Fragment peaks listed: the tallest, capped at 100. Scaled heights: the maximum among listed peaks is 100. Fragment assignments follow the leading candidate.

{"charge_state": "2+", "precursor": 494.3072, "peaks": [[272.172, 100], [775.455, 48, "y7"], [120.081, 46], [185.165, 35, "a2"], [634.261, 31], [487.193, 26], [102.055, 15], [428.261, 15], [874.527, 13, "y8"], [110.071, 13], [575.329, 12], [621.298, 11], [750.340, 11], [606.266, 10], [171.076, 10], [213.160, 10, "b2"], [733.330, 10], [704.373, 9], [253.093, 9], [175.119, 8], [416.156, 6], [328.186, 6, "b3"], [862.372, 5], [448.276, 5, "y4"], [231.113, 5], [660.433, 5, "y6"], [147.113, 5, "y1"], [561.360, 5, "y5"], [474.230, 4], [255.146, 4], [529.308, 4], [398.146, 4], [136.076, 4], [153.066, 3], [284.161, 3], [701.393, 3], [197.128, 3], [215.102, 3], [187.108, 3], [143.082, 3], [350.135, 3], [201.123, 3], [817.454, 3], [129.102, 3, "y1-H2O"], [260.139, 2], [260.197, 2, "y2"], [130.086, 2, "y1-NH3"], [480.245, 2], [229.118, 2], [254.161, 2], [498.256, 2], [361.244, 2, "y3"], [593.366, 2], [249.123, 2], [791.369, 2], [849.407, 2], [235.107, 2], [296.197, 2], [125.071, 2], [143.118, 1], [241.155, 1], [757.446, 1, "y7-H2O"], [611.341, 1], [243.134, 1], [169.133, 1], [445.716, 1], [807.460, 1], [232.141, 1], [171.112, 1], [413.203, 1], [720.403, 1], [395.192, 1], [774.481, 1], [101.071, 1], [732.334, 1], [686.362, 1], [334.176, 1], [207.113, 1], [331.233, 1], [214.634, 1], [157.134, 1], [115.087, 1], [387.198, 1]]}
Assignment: IVDVISTLK (secure)
PTMs: none
Chemical formula: C45H82N10O14
Matched intensity: 24%
Bonds covered: 8 of 8
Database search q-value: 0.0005
Precursor neutral mass: 986.600 Da
Order not shown by the fragments: none

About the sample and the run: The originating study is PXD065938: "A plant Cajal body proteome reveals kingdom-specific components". Source species: Nicotiana benthamiana. Recorded for this sample: material: leaf nuclear fractions and isolated Cajal bodies; extract: fluorescence-activated sorted nuclei and particles, crosslink reversed; method: label-free, Orbitrap Exploris 480, top20 HCD; pooled peak list. Proteolysis: trypsin. Multiply charged fragments may be listed at their singly charged m/z, since the data were charge-deconvoluted.